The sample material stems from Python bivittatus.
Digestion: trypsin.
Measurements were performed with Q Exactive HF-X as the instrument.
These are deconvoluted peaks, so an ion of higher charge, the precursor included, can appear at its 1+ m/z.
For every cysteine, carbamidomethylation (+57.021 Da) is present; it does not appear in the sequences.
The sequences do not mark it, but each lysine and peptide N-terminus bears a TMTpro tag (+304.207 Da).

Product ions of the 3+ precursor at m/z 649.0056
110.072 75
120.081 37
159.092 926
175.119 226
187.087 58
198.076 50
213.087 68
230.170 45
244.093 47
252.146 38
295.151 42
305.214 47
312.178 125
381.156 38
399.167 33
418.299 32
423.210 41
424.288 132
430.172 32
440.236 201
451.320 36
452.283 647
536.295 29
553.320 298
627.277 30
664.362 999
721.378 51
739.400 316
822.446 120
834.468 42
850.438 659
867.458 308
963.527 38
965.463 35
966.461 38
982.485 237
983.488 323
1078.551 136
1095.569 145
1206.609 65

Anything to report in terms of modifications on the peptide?
Nope.

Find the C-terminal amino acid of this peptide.
Arginine, written R.

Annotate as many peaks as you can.
175.12 is y(1) +R | 312.18 is y(2) +H | 440.24 is y(3) +Q | 553.32 is y(4) +L | 739.40 is y(5) +W | 867.46 is y(6) +Q | 982.49 is y(7) +D | 1095.57 is y(8) +L | 452.28 is b(1) +F | 664.36 is b(3) +PD | 850.44 is b(4) +W | 963.53 is b(5) +L | 1078.55 is b(6) +D | 1206.61 is b(7) +Q | 295.15 is y(2)-17 | 423.21 is y(3)-17 | 536.30 is y(4)-17 | 965.46 is y(7)-17 | 424.29 is a(1) | 822.45 is a(4) | 213.09 is internal-PD | 244.09 is internal-DQ | 399.17 is internal-PDW | 430.17 is internal-DQW | 627.28 is internal-PDWLD | 110.07 is imm(H) | 120.08 is imm(F) | 159.09 is imm(W) | 305.21 is whole tag | 966.46 is y(7)-17 isotope

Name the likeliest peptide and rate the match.
FPDWLDQWLQHR [firm, 99%]

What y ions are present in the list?
y1, y2, y3, y4, y5, y6, y7 and y8.

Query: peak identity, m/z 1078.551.
At m/z 1078.551: b(6), corresponding to the first 6 residues (FPDWLD), charge 1+.

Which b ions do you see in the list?
b1, b3, b4, b5, b6 and b7.